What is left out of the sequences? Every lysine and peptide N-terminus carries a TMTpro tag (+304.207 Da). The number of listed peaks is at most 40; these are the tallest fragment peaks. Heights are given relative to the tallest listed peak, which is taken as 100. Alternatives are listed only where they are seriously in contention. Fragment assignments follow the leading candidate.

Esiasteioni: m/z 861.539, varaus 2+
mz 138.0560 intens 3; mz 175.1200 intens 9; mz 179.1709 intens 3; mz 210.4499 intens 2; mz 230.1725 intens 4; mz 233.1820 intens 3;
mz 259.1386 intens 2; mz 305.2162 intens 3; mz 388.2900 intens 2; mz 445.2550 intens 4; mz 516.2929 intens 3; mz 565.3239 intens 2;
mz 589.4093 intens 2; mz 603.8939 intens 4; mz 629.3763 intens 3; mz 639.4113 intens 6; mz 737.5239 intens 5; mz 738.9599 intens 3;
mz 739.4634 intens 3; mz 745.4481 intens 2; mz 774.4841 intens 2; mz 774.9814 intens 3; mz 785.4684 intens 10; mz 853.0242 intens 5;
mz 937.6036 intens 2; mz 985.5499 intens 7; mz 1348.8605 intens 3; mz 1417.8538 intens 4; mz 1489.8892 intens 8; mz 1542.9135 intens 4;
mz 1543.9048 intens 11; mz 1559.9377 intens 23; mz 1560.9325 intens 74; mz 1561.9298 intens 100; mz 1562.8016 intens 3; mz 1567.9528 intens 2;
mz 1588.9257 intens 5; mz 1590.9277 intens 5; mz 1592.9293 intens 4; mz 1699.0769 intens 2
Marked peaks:
175.1200	y1+ +R
445.2550	y4+ +AQA
516.2929	y5+ +A
629.3763	y6+ +L
785.4684	y8+ +GV
985.5499	y10+ +AE
737.5239	b1+ +K
937.6036	b3+ +AE
603.8939	b6++ +GVL
639.4113	b7++ +A
1348.8605	b8+ +A
738.9599	b9++ +Q
774.4841	b10++ +A
853.0242	p-NH3++
305.2162	intact tag
739.4634	b9++ isotope
774.9814	b10++ isotope
Best match: KAEGVLAAQAR
Match confidence: near certain
Calculated monoisotopic mass: 1721.0445 Da | Backbone bonds with an ion: 8 of 10 | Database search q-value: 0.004 | From protein: Laminin subunit beta-2 (Lamb2, Q61292) | Position in protein: 1721-1731 | Taxon: Mus musculus | Order not shown by the fragments: A2-E3, G4-V5

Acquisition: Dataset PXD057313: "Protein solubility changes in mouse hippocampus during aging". Sample organism: Mus musculus. Recorded for this sample: run type: fraction series; material: hippocampus; fraction: 6. Digestion protease: trypsin. Measured on Orbitrap Exploris 480 (HCD).